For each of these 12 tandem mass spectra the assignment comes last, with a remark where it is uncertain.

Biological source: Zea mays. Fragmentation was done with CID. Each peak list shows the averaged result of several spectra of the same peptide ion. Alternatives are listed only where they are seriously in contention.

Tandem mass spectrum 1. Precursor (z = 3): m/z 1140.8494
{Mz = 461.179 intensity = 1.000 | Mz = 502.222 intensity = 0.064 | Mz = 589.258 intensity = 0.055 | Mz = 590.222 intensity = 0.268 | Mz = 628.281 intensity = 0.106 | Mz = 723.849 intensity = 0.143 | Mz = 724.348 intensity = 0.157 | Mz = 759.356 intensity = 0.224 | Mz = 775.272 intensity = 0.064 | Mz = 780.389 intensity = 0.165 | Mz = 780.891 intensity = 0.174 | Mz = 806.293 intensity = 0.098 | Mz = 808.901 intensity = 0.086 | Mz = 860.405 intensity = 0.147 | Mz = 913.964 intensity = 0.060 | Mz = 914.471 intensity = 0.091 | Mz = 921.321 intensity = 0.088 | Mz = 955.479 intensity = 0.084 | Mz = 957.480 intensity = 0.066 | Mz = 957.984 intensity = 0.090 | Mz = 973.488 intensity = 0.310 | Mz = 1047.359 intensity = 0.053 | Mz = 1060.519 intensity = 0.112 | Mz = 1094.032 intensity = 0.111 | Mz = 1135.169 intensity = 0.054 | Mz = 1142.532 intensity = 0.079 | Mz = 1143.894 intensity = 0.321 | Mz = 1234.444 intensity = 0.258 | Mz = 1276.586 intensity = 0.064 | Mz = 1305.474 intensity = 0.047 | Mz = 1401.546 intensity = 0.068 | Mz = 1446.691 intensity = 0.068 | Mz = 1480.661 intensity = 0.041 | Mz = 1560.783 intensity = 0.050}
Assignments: 461.179 = y4; 502.222 = b4; 589.258 = b5; 590.222 = y5; 759.356 = b7; 806.293 = y7; 860.405 = b8; 921.321 = y8; 955.479 = b9-H2O; 973.488 = b9; 1060.519 = b10; 1135.169 = parent-NH3^3+; 1234.444 = y11; 1276.586 = b12; 1305.474 = y12; 1446.691 = b14
Plausible peptides:
1. FQPESGLTLSSEGILGPLSSDAPSEDSEEPTDE 90%

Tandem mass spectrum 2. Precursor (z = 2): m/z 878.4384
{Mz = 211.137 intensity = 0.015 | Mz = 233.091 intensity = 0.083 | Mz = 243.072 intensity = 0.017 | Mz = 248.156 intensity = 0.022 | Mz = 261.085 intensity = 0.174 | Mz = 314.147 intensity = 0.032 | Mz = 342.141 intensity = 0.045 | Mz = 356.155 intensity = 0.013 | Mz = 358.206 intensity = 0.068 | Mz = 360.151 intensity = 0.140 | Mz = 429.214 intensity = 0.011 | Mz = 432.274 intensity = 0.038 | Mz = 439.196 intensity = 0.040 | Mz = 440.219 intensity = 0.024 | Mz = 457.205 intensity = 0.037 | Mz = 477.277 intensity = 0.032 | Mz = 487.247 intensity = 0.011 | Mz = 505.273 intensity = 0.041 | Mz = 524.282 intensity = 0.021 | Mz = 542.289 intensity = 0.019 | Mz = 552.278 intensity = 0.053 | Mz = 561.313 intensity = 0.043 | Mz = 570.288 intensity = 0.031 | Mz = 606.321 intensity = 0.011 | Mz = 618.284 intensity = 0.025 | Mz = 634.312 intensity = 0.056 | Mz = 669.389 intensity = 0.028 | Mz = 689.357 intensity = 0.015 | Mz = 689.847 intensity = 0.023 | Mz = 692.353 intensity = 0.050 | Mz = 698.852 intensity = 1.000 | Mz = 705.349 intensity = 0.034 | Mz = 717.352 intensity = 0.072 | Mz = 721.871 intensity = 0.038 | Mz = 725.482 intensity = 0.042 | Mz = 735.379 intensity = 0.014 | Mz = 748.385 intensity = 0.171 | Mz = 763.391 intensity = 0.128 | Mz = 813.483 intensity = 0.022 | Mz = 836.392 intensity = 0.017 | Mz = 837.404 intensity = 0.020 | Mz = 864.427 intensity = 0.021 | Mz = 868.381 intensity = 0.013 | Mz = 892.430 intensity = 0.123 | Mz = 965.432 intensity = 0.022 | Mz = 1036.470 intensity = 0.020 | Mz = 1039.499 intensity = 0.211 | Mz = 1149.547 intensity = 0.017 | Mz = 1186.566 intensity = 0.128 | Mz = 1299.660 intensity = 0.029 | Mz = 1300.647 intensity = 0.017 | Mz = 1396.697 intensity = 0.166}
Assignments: 211.137 = PL internal; 233.091 = a2; 243.072 = b2-H2O; 248.156 = y2; 261.085 = b2; 342.141 = b3-H2O; 358.206 = PLF internal; 360.151 = b3; 429.214 = a4; 432.274 = y4; 439.196 = b4-H2O; 457.205 = b4; 505.273 = PLFF internal; 542.289 = a5; 552.278 = b5-H2O; 561.313 = y5; 570.288 = b5; 634.312 = PLFFE internal; 689.357 = a6; 689.847 = y12-H2O^2+; 692.353 = y6; 698.852 = y12^2+; 705.349 = PLFFEA internal; 717.352 = b6; 748.385 = y13^2+; 763.391 = y7; 864.427 = b7; 892.430 = y8; 1039.499 = y9; 1186.566 = y10; 1299.660 = y11; 1300.647 = y11 13C; 1396.697 = y12
Plausible peptides:
1. EMVPLFFEAMEALTK 99%

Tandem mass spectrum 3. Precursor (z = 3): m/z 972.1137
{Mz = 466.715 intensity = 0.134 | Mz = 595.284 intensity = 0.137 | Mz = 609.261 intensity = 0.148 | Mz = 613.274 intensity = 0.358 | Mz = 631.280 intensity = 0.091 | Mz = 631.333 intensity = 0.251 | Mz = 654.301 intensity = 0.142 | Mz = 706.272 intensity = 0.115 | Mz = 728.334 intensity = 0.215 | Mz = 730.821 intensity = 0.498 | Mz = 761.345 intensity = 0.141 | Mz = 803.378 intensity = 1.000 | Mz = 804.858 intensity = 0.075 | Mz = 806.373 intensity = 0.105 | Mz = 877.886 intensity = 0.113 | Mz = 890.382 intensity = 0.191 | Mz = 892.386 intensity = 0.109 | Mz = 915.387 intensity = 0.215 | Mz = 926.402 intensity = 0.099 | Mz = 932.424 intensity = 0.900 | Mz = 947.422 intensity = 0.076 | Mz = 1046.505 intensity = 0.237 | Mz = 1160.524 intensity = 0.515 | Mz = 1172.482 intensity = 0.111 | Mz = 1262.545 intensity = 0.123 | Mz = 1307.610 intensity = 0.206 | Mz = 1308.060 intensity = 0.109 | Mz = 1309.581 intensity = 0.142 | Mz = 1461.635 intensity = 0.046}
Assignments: 466.715 = y8^2+; 613.274 = b6; 631.333 = y5; 654.301 = y11^2+; 803.378 = y7; 915.387 = y8-NH3; 932.424 = y8; 947.422 = y17-NH3^2+; 1160.524 = y10; 1172.482 = b11-H2O; 1307.610 = y11; 1308.060 = y23^2+
Plausible peptides:
1. GLEPSEFEDSVAQAFFDLEN[+0.9840]GNQELK 80%
2. GLEPSEFEDSVAQAFFDLENGN[+0.9840]QELK 5%
The site of the modification is ambiguous.

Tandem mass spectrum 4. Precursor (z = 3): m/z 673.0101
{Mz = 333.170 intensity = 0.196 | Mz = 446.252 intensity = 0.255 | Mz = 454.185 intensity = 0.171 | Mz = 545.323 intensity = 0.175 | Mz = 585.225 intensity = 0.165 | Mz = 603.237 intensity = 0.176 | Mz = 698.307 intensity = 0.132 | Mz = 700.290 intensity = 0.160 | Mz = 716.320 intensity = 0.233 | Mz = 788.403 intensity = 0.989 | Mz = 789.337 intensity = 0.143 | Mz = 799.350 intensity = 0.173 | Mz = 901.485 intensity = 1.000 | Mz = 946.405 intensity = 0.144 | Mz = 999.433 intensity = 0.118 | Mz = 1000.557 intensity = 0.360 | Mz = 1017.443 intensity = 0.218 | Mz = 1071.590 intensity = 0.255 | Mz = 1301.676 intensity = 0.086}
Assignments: 333.170 = y3; 446.252 = y4; 454.185 = b5-H2O; 545.323 = y5; 585.225 = b6-H2O; 603.237 = b6; 698.307 = b7-H2O; 716.320 = b7; 788.403 = y7; 799.350 = b8-H2O; 901.485 = y8; 946.405 = b9; 999.433 = b10-H2O; 1000.557 = y9; 1017.443 = b10; 1071.590 = y10; 1301.676 = y12
Plausible peptides:
1. EVAGDMITEAVLDQVLGEK 99%

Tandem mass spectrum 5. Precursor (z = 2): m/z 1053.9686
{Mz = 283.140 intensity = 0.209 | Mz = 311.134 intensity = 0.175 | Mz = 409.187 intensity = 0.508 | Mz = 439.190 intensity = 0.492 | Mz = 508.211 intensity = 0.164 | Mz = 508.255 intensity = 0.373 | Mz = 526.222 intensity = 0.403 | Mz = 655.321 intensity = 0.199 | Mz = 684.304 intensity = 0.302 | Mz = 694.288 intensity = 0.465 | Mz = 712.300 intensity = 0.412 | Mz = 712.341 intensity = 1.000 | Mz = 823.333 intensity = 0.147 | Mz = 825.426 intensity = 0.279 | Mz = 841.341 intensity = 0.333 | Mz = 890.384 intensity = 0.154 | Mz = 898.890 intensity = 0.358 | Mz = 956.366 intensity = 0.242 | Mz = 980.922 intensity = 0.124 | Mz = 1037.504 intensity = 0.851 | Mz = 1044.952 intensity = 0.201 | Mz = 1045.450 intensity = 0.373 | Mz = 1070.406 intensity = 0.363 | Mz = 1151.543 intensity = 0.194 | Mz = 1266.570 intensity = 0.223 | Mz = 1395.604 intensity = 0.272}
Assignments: 283.140 = a2; 311.134 = b2; 409.187 = y3; 439.190 = b3; 508.211 = b4-H2O; 508.255 = y4; 526.222 = b4; 655.321 = y5; 684.304 = a5; 694.288 = b5-H2O; 712.300 = b5; 712.341 = y6; 823.333 = b6-H2O; 825.426 = y7; 841.341 = b6; 890.384 = y15-NH3^2+; 898.890 = y15^2+; 956.366 = b7; 1037.504 = y9; 1044.952 = parent-H2O^2+; 1045.450 = parent-NH3^2+; 1070.406 = b8; 1151.543 = y10; 1266.570 = y11
Plausible peptides:
1. FYQSWEDNPDIGFVMMK 99%

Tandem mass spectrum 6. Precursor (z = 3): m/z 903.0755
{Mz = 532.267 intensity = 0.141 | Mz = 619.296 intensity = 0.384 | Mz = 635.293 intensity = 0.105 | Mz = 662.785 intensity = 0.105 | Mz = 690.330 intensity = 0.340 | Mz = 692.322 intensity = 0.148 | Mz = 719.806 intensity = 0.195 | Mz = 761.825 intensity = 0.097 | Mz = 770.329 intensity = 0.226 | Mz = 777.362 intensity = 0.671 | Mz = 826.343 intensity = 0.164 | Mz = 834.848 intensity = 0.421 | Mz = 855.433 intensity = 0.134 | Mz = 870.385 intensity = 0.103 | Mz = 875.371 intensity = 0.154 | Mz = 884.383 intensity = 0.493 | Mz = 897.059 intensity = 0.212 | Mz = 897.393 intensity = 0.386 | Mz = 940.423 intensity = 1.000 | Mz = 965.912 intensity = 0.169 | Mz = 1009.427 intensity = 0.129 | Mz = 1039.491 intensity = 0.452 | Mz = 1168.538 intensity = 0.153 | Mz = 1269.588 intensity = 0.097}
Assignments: 532.267 = y4; 619.296 = y5; 635.293 = y11^2+; 662.785 = b13^2+; 690.330 = y6; 719.806 = b14^2+; 770.329 = b15^2+; 826.343 = b16-NH3^2+; 834.848 = b16^2+; 884.383 = b17^2+; 897.059 = parent-H2O^3+; 897.393 = parent-NH3^3+; 940.423 = y8; 965.912 = b18^2+; 1009.427 = b19^2+; 1039.491 = y9; 1168.538 = y10; 1269.588 = y11
Plausible peptides:
1. GFGTNDKGDDIGFNTEVYSASEIDR 90%

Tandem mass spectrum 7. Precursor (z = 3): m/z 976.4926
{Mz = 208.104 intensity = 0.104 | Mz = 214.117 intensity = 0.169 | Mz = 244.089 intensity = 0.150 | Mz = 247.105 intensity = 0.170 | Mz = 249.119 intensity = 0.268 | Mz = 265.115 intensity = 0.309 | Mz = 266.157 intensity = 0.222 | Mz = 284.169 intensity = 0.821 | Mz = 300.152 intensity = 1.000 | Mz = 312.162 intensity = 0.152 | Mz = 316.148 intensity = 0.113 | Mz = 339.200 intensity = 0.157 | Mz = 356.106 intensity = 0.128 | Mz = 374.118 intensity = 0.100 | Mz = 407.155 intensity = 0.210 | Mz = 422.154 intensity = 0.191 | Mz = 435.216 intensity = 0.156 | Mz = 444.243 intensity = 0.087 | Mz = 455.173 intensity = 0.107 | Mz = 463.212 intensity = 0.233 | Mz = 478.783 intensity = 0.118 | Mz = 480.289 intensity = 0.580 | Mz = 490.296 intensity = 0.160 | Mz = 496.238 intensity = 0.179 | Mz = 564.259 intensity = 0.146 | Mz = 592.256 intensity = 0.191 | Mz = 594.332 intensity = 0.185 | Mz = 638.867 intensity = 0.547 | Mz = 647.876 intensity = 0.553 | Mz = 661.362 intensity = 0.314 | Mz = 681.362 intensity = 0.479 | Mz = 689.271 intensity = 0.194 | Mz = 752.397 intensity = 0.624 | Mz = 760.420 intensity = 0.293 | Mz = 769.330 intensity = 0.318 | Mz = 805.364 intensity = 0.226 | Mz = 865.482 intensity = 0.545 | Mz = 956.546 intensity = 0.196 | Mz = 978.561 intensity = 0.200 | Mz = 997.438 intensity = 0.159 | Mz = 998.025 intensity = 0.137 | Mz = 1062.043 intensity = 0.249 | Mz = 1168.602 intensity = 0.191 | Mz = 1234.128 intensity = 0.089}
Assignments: 214.117 = NV internal; 244.089 = EN internal; 266.157 = y2-H2O; 284.169 = y2; 300.152 = b3; 316.148 = SDL internal; 356.106 = EED-H2O internal; 374.118 = EED internal; 407.155 = YEN internal; 422.154 = EYE internal; 435.216 = a4; 444.243 = KSDL internal; 463.212 = b4; 480.289 = y4; 564.259 = a5; 592.256 = b5; 594.332 = y5; 681.362 = y6; 689.271 = b6-NH3; 752.397 = y7; 805.364 = b7; 865.482 = y8; 978.561 = y9; 1062.043 = y19^2+; 1168.602 = y21^2+
Plausible peptides:
1. GLEYENVEEDLTNKSDLLLASNPVHK 90%

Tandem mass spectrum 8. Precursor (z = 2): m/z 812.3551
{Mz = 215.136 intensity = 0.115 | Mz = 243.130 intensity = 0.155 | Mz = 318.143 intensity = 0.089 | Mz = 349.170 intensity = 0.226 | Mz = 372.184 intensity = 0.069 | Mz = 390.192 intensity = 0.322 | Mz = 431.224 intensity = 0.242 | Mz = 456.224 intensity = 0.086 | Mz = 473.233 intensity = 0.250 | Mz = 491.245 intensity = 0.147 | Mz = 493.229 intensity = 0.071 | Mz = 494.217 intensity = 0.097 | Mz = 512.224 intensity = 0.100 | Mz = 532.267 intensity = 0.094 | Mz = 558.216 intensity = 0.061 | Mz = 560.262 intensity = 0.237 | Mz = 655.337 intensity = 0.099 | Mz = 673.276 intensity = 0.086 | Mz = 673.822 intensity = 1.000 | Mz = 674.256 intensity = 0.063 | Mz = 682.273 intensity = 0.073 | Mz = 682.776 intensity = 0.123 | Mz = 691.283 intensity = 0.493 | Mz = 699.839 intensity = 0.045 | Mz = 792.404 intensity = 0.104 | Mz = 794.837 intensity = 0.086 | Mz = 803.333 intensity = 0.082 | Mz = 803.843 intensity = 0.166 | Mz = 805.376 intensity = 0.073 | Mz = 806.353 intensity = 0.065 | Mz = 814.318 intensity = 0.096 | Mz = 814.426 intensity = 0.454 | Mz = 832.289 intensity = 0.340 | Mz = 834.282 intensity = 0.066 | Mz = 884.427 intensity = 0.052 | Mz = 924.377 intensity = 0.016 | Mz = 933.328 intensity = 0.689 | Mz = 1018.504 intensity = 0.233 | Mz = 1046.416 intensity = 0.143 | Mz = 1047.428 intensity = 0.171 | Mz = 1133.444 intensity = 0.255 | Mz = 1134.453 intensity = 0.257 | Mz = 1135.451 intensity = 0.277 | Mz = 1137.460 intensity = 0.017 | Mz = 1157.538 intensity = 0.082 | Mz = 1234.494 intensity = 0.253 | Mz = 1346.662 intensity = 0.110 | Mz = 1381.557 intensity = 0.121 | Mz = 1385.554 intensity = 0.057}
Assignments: 215.136 = a2; 243.130 = b2; 349.170 = y3; 372.184 = b3-H2O; 390.192 = b3; 473.233 = b4-H2O; 491.245 = b4; 494.217 = y4-H2O; 512.224 = y4; 558.216 = y9-H2O^2+; 560.262 = b5-H2O; 682.273 = y11-H2O^2+; 682.776 = y11-NH3^2+; 691.283 = y11^2+; 792.404 = b7; 803.333 = parent-H2O^2+; 832.289 = y6; 933.328 = y7; 1046.416 = y8; 1047.428 = y8 13C; 1133.444 = y9; 1134.453 = y9 13C; 1135.451 = y9 13C2; 1234.494 = y10; 1381.557 = y11
Plausible peptides:
1. EIFTSLTC[+57.0215]C[+57.0215]YSDK 99%

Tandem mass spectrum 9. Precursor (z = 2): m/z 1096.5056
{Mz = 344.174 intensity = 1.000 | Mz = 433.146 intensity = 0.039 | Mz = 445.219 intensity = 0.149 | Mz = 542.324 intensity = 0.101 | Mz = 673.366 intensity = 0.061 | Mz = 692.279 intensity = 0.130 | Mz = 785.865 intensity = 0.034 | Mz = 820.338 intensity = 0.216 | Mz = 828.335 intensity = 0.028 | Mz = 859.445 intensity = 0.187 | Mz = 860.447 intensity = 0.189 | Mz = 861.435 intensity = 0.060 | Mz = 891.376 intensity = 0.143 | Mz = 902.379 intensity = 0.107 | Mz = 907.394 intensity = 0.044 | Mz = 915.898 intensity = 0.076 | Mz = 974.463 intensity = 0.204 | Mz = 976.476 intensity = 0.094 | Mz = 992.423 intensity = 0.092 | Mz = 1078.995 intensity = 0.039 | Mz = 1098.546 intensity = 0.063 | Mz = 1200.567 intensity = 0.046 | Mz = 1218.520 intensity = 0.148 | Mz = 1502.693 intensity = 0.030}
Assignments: 344.174 = y3; 433.146 = MWD internal; 445.219 = y4; 542.324 = b5; 673.366 = b6; 692.279 = y6; 820.338 = y7; 859.445 = b7; 860.447 = b7 13C; 891.376 = y8; 974.463 = b8; 992.423 = y9; 1200.567 = b10; 1218.520 = y11
Plausible peptides:
1. FLLPAMWDPETAQC[+57.0215]STPLD 99%

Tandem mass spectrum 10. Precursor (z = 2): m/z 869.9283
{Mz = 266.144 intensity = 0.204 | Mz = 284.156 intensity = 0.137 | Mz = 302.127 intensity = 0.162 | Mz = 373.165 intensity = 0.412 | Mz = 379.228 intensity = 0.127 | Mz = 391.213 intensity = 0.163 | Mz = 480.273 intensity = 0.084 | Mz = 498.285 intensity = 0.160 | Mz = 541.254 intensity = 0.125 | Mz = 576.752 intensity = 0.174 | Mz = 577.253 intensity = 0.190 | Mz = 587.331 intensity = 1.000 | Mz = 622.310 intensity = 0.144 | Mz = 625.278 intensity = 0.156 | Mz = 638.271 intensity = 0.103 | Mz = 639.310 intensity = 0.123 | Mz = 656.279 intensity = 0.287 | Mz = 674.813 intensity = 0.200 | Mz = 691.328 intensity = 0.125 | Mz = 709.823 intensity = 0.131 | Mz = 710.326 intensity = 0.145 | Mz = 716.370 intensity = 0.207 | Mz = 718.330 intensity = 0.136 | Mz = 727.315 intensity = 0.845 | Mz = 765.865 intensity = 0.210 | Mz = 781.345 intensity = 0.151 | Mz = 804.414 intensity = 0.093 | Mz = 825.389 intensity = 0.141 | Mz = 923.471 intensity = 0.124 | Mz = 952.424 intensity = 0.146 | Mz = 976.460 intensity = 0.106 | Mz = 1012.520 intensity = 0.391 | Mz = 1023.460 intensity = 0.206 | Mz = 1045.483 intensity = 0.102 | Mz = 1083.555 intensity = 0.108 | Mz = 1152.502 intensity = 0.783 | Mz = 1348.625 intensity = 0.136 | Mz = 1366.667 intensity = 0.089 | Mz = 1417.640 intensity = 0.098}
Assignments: 266.144 = PVS-H2O internal; 284.156 = PVS internal; 302.127 = b3; 373.165 = b4; 391.213 = y4; 498.285 = PVSIT internal; 541.254 = b6; 587.331 = y6; 622.310 = PQAEPV internal; 638.271 = b7-H2O; 656.279 = b7; 716.370 = y7; 727.315 = b8; 952.424 = b10; 1012.520 = y10; 1023.460 = b11; 1083.555 = y11; 1152.502 = b12; 1348.625 = b14; 1366.667 = y14; 1417.640 = b15-H2O
Plausible peptides:
1. ETAAPADAPQAEPVSITA 99%

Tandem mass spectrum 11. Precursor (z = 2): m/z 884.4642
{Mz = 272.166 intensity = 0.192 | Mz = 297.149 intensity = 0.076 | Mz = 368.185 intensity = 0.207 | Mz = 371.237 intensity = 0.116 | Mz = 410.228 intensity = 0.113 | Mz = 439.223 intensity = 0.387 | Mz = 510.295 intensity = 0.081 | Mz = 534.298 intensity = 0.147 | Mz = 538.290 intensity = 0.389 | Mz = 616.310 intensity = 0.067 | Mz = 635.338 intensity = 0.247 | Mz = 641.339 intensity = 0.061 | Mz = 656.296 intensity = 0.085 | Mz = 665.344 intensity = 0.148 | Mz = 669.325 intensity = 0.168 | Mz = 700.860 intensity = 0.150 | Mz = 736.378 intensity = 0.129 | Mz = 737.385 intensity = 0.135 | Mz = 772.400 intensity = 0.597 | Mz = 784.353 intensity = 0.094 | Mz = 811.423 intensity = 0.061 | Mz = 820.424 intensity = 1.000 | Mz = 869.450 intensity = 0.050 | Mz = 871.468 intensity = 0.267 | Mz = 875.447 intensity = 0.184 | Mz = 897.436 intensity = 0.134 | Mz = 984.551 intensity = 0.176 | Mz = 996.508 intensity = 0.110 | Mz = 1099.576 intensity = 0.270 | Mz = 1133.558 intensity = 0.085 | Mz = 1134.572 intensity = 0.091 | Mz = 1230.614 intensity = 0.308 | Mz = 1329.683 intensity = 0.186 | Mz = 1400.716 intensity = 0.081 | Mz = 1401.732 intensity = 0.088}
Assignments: 272.166 = y2; 297.149 = b4; 368.185 = b5; 371.237 = y3; 410.228 = PAAAV internal; 439.223 = b6; 510.295 = a7; 534.298 = y4; 538.290 = b7; 635.338 = y5; 641.339 = a8; 665.344 = y11^2+; 669.325 = b8; 700.860 = y12^2+; 736.378 = y13^2+; 772.400 = y6; 784.353 = b9; 811.423 = y15-H2O^2+; 820.424 = y15^2+; 869.450 = a10; 871.468 = y7; 875.447 = parent-H2O^2+; 897.436 = b10; 984.551 = y8; 996.508 = b11; 1099.576 = y9; 1133.558 = b12; 1134.572 = b12 13C; 1230.614 = y10; 1329.683 = y11; 1400.716 = y12; 1401.732 = y12 13C
Plausible peptides:
1. GAPAAAVMDLVHTYVPR 99%

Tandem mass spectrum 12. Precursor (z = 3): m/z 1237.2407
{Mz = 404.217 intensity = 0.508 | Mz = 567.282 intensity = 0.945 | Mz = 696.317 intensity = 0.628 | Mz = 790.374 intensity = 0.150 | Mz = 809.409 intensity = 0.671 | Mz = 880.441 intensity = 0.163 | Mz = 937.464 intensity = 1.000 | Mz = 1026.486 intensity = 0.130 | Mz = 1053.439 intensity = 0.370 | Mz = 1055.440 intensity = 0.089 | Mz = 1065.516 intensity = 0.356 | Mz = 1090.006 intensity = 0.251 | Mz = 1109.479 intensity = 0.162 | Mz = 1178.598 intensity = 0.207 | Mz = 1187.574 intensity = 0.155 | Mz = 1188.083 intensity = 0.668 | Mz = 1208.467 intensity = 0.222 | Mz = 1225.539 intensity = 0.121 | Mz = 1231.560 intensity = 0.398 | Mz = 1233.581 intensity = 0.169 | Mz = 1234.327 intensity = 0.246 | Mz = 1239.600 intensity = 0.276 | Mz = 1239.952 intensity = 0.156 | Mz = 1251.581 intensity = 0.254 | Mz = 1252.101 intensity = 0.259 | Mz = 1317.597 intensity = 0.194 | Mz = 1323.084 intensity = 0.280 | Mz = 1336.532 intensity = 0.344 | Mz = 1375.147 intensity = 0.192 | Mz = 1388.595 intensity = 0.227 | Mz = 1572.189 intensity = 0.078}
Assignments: 404.217 = y3; 567.282 = y4; 696.317 = y5; 809.409 = y6; 880.441 = y7; 937.464 = y8; 1065.516 = y9; 1178.598 = y10; 1187.574 = y20^2+; 1208.467 = b11; 1231.560 = parent-NH3^3+; 1251.581 = y21^2+; 1252.101 = y21^2+ 13C; 1336.532 = b12
Plausible peptides:
1. EGIDFSDAQNMQPVQEWELAENLQGALEYQTR 90%